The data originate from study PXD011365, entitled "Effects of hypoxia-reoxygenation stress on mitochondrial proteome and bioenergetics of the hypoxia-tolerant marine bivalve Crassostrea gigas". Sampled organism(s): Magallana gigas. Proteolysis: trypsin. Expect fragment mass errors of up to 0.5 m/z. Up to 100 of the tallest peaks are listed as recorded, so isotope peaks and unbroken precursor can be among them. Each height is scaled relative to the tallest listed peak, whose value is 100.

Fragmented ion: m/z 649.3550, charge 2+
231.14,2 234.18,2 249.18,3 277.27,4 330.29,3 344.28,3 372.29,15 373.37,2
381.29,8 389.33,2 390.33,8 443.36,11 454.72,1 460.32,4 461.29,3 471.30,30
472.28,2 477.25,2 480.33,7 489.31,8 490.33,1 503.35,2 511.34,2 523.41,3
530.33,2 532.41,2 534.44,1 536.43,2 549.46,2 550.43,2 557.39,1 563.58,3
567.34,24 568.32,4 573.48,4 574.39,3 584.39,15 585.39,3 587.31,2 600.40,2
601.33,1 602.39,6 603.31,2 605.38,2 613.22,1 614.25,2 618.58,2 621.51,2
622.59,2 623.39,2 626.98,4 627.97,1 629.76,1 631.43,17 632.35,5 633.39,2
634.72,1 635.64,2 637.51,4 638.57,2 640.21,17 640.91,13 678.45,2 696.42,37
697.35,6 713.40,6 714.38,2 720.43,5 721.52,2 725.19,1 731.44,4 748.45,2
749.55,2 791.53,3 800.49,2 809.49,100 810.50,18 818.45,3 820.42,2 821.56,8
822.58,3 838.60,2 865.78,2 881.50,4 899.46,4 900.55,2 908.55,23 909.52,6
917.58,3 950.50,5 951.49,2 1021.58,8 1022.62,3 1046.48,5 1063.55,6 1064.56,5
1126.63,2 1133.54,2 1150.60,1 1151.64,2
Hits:
1. EFLVLESVFSK 0.99
Chemical formula: C62H96N12O18 | Theoretical neutral mass: 1296.6966 Da | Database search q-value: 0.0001 | Order taken from the database: E1-F2, S10-K11
Interpreted peaks:
249.18  a2
277.27  b2
372.29  b3-H2O
373.37  b3-H2O iso1
381.29  y3
390.33  b3
471.30  b4-H2O
480.33  y4
489.31  b4
490.33  b4 iso1
511.34  y9++
567.34  y5
568.32  y5 iso1
584.39  b5-H2O
585.39  b5-H2O iso1
602.39  b5
603.31  b5 iso1
640.21  parent-H2O++
696.42  y6
697.35  y6 iso1
713.40  b6-H2O
714.38  b6-H2O iso1
731.44  b6
791.53  y7-H2O
800.49  b7-H2O
809.49  y7
810.50  y7 iso1
818.45  b7
899.46  b8-H2O
900.55  b8-H2O iso1
908.55  y8
909.52  y8 iso1
917.58  b8
1021.58  y9
1022.62  y9 iso1
1064.56  b9